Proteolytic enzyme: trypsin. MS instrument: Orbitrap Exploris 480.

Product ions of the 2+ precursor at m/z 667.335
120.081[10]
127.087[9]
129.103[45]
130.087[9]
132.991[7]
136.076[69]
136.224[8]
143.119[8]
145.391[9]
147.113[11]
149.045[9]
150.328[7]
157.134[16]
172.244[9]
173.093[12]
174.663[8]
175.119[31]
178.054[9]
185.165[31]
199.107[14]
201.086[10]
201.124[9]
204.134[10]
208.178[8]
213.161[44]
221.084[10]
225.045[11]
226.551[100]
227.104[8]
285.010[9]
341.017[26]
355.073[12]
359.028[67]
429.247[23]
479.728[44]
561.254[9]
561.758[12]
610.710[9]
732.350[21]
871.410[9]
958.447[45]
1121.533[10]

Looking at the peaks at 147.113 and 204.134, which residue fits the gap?
gap=57.021; residue=glycine (G); residue mass=57.021

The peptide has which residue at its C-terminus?
Lysine [K].

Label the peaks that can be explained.
* 129.10 = y1-H2O
* 130.09 = y1-NH3
* 136.08 = imm Y
* 147.11 = y1
* 185.17 = a2
* 204.13 = y2
* 213.16 = b2
* 429.25 = y4
* 479.73 = y9++
* 561.25 = y10++
* 561.76 = y10++ M+1
* 732.35 = y7
* 958.45 = y9
* 1121.53 = y10

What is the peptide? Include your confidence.
VLYPEDSTPQGK - 0.99

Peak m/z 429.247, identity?
The identity of the m/z 429.247 peak is y4: the last 4 residues (PQGK), charge 1+.